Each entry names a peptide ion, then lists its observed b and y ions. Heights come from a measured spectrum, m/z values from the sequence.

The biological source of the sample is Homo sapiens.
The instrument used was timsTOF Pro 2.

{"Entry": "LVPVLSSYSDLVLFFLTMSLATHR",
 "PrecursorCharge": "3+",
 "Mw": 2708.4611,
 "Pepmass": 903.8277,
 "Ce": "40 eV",
 "masses": [310.213, 312.178, 413.226, 458.737, 515.279, 597.347, 662.348, 684.379, 718.890, 815.419, 916.467, 1007.527, 1029.551, 1051.043, 1061.551, 1094.559, 1176.619],
 "heights": [59.6, 48.9, 72.3, 100.0, 78.7, 46.8, 51.1, 100.0, 46.8, 42.5, 91.5, 61.7, 76.6, 51.1, 48.9, 61.7, 78.7],
 "ion": ["b3", "y2", "y3", "y8++", "y9++", "y5", "y11++", "y6", "y12++", "y7", "y8", "y17++", "y9", "y18++", "b10", "y19++", "y10"]}

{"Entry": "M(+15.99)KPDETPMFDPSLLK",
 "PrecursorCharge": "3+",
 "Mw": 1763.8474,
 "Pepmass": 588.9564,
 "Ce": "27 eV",
 "masses": [276.138, 408.184, 410.234, 460.313, 473.704, 488.217, 524.281, 547.238, 557.366, 574.805, 617.260, 672.393, 718.308, 819.461, 946.401, 950.502, 1047.554, 1093.469],
 "heights": [15.7, 24.9, 31.9, 5.4, 29.2, 20.0, 100.0, 31.3, 45.9, 30.8, 14.6, 23.2, 34.1, 16.8, 31.3, 24.9, 20.0, 30.3],
 "ion": ["b2", "b7++", "y7++", "y4", "b8++", "b4", "y9++", "b9++", "y5", "y10++", "b5", "y6", "b6", "y7", "b8", "y8", "y9", "b9"]}

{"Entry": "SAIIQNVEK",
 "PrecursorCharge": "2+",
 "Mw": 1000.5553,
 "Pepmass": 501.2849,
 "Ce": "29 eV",
 "masses": [272.160, 276.155, 375.224, 385.245, 489.267, 617.325, 730.409, 843.493, 914.531],
 "heights": [32.3, 41.8, 48.2, 17.7, 68.2, 100.0, 94.7, 33.5, 32.3],
 "ion": ["b3", "y2", "y3", "b4", "y4", "y5", "y6", "y7", "y8"]}

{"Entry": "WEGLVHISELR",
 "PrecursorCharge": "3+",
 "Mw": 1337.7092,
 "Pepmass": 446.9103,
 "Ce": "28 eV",
 "masses": [288.203, 361.685, 377.714, 417.246, 427.248, 486.235, 504.278, 512.301, 576.822, 585.303, 617.362, 754.421, 853.489],
 "heights": [25.8, 37.9, 43.6, 30.6, 65.3, 20.2, 38.7, 46.8, 37.1, 23.4, 74.2, 100.0, 38.7],
 "ion": ["y2", "b6++", "y6++", "y3", "y7++", "b4", "y4", "y9++", "y10++", "b5", "y5", "y6", "y7"]}

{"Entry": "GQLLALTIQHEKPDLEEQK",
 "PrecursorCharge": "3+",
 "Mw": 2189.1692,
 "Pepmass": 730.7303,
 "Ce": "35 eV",
 "masses": [275.171, 299.171, 412.255, 483.293, 533.257, 596.377, 626.812, 690.841, 747.383, 797.907, 854.449, 858.420, 889.968, 946.510, 958.510, 986.515, 1003.052, 1115.558],
 "heights": [45.5, 55.6, 24.2, 36.4, 11.1, 14.1, 64.6, 57.6, 60.6, 32.3, 68.7, 12.1, 30.3, 61.6, 33.3, 23.2, 100.0, 10.1],
 "ion": ["y2", "b3", "b4", "b5", "y4", "b6", "y10++", "y11++", "y12++", "y13++", "y14++", "y7", "y15++", "y16++", "b17++", "y8", "y17++", "y9"]}

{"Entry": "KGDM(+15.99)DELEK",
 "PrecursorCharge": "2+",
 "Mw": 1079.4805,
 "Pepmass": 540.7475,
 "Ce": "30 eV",
 "masses": [276.155, 448.186, 518.282, 563.213, 633.309, 692.256, 805.340, 895.371, 934.382, 952.393],
 "heights": [14.5, 100.0, 31.6, 76.3, 29.0, 42.1, 14.5, 38.2, 14.5, 69.7],
 "ion": ["y2", "b4", "y4", "b5", "y5", "b6", "b7", "y7", "b8", "y8"]}

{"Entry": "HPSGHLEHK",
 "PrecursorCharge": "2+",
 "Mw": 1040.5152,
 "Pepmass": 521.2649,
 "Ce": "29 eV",
 "masses": [235.119, 284.172, 379.172, 413.214, 516.231, 526.298, 663.357, 720.379, 758.358, 807.411, 904.464],
 "heights": [100.0, 35.1, 57.1, 26.0, 26.0, 59.7, 16.9, 16.9, 61.0, 13.0, 28.6],
 "ion": ["b2", "y2", "b4", "y3", "b5", "y4", "y5", "y6", "b7", "y7", "y8"]}

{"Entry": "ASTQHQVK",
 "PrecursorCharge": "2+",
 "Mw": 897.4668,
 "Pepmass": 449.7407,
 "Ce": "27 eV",
 "masses": [246.181, 374.240, 388.183, 511.299, 525.242, 639.357, 653.300, 740.405, 752.369, 827.437],
 "heights": [33.8, 16.9, 29.1, 100.0, 32.4, 33.8, 69.6, 39.9, 54.7, 43.2],
 "ion": ["y2", "y3", "b4", "y4", "b5", "y5", "b6", "y6", "b7", "y7"]}

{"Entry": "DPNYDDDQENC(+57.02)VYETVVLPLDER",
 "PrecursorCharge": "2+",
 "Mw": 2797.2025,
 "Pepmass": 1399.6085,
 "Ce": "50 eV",
 "masses": [304.162, 327.130, 419.188, 490.193, 532.273, 605.220, 629.325, 720.247, 742.409, 835.274, 841.478, 940.546, 963.333, 1041.594, 1092.375, 1170.636, 1333.700],
 "heights": [23.3, 13.0, 19.8, 10.7, 22.9, 16.0, 100.0, 8.0, 43.9, 4.2, 8.8, 8.0, 20.2, 13.7, 22.1, 12.6, 3.8],
 "ion": ["y2", "b3", "y3", "b4", "y4", "b5", "y5", "b6", "y6", "b7", "y7", "y8", "b8", "y9", "b9", "y10", "y11"]}

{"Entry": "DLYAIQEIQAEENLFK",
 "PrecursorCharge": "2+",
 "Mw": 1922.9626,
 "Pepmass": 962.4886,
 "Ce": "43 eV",
 "masses": [229.118, 392.182, 407.265, 463.219, 576.303, 833.404, 946.488, 1145.584],
 "heights": [48.8, 100.0, 31.4, 27.9, 37.2, 29.1, 41.9, 76.8],
 "ion": ["b2", "b3", "y3", "b4", "b5", "b7", "b8", "b10"]}

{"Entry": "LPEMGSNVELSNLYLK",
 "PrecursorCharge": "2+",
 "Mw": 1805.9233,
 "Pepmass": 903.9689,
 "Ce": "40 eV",
 "masses": [211.144, 260.197, 340.187, 423.260, 471.227, 528.249, 536.344, 615.281, 650.387, 729.324, 737.419, 828.392, 957.435, 1078.614, 1279.689],
 "heights": [100.0, 48.7, 36.7, 43.6, 43.6, 40.2, 19.7, 10.3, 34.2, 9.4, 34.2, 8.5, 23.1, 12.8, 36.7],
 "ion": ["b2", "y2", "b3", "y3", "b4", "b5", "y4", "b6", "y5", "b7", "y6", "b8", "b9", "y9", "y11"]}

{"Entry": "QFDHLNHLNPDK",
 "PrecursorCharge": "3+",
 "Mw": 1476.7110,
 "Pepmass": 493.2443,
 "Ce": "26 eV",
 "masses": [262.140, 359.193, 362.193, 391.161, 446.707, 473.235, 503.249, 528.220, 544.286, 560.270, 586.320, 601.799, 641.304, 666.310, 675.333, 723.378, 755.347, 837.421, 892.406],
 "heights": [73.1, 95.5, 71.6, 80.6, 95.5, 56.7, 56.7, 34.3, 71.6, 71.6, 44.8, 55.2, 32.8, 55.2, 55.2, 100.0, 31.3, 43.3, 35.8],
 "ion": ["y2", "y3", "y6++", "b3", "b7++", "y4", "b8++", "b4", "y9++", "b9++", "y5", "y10++", "b5", "b11++", "y11++", "y6", "b6", "y7", "b7"]}

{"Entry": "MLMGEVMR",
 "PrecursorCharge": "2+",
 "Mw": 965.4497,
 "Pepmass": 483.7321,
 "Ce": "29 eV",
 "masses": [245.132, 306.159, 405.228, 534.270, 562.236, 591.292, 722.332, 835.416],
 "heights": [14.5, 8.6, 14.7, 13.0, 8.9, 88.5, 100.0, 32.2],
 "ion": ["b2", "y2", "y3", "y4", "b5", "y5", "y6", "y7"]}